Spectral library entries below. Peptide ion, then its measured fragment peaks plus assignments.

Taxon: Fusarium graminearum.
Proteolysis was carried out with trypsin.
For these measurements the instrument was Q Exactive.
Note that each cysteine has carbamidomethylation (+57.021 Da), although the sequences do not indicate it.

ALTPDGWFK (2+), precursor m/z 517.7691
72.082	100	?
74.061	158	imm. T
84.045	137	?
84.082	126	imm. K-NH3
86.097	945	imm. L/I
102.056	19	?
104.054	16	?
110.072	38	?
120.081	138	imm. F
127.051	17	?
129.103	151	y1-H2O
130.066	17	?
130.087	109	y1-NH3
136.076	53	?
143.118	19	?
145.061	29	internal DG-CO
147.113	230	y1
152.107	20	?
153.102	39	?
157.134	999	a2
159.092	58	imm. W
167.056	29	?
169.135	15	?
171.113	61	internal TP-CO
173.056	25	internal DG
175.119	37	?
181.097	44	internal TP-H2O
183.150	25	?
185.094	27	internal PD-CO
185.129	672	b2
185.165	124	?
187.145	33	internal LT-CO
199.108	16	internal TP
201.088	27	?
201.124	22	?
211.144	20	?
213.088	43	internal PD
213.159	69	?
215.140	57	internal LT
216.115	15	?
229.119	16	?
240.171	34	?
241.155	35	?
242.151	18	?
244.112	51	?
244.167	16	?
263.139	57	?
264.142	59	?
270.109	120	internal PDG
276.171	30	y2-H2O
281.054	24	?
286.177	123	b3
294.182	183	y2
296.125	30	?
299.062	83	?
342.203	19	?
344.977	22	?
357.250	75	?
359.029	21	?
359.136	47	internal DGW
366.180	28	y6-H2O²⁺
375.185	454	y6²⁺
391.175	19	internal GWF
410.180	38	?
416.703	66	y7-H2O²⁺
425.708	45	y7²⁺
428.193	159	?
430.702	26	?
438.177	15	?
442.715	18	?
456.188	107	internal PDGW
466.222	42	?
473.247	55	y8-H2O²⁺
480.262	51	y3
504.317	18	?
506.312	16	?
508.766	39	p-H2O²⁺
529.244	50	?
537.283	264	y4
539.226	28	?
557.237	40	?
563.330	45	?
575.260	61	?
603.251	75	?
617.408	15	?
621.267	18	?
652.311	204	y5
670.335	22	?
676.314	19	?
686.297	29	?
694.373	66	?
723.350	22	b7-H2O
731.352	28	y6-H2O
749.364	570	y6
806.384	44	?
823.417	138	?
832.402	19	y7-H2O
850.412	215	y7
860.395	46	?
922.476	28	?
Certainty: high